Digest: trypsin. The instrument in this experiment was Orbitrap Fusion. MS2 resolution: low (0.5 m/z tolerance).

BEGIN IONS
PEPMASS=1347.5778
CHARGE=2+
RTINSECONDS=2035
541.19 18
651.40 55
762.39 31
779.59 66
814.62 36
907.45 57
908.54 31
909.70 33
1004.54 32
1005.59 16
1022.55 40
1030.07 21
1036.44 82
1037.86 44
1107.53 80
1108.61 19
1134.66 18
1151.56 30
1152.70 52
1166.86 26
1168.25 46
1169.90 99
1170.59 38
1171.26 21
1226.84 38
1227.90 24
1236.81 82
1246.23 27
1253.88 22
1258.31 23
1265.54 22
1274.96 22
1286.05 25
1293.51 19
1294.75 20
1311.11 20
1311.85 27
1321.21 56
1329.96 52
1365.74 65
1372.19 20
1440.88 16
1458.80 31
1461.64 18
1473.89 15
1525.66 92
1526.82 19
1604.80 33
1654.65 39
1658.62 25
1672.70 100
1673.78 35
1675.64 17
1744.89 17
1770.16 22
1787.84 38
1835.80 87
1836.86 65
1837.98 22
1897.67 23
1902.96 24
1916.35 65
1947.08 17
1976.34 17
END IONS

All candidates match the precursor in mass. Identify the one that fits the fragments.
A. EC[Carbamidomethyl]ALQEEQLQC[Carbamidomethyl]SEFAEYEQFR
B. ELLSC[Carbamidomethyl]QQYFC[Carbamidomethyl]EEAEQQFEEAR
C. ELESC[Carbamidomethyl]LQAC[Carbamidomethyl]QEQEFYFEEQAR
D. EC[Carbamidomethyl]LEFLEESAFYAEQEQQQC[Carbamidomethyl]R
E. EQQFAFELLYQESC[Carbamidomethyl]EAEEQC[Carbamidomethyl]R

B, peptide ELLSC[Carbamidomethyl]QQYFC[Carbamidomethyl]EEAEQQFEEAR. Number of matched b and y ions: 0 for A, 17 for B, 2 for C, 2 for D and 4 for E.

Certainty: secure
Peaks accounted for: 651.40 -> y(5)+, 779.59 -> y(6)+, 907.45 -> y(7)+, 908.54 -> y(7)+ isotope, 1004.54 -> b(8)-H2O+, 1022.55 -> b(8)+, 1036.44 -> y(8)+, 1107.53 -> y(9)+, 1108.61 -> y(9)+ isotope, 1151.56 -> b(9)-H2O+, 1169.90 -> y(18)++ or b(9)+, 1226.84 -> y(19)++, 1236.81 -> y(10)+, 1365.74 -> y(11)+, 1458.80 -> b(11)+, 1525.66 -> y(12)+, 1526.82 -> y(12)+ isotope, 1658.62 -> b(13)+, 1672.70 -> y(13)+, 1673.78 -> y(13)+ isotope, 1787.84 -> b(14)+, 1835.80 -> y(14)+, 1836.86 -> y(14)+ isotope, 1897.67 -> b(15)-H2O+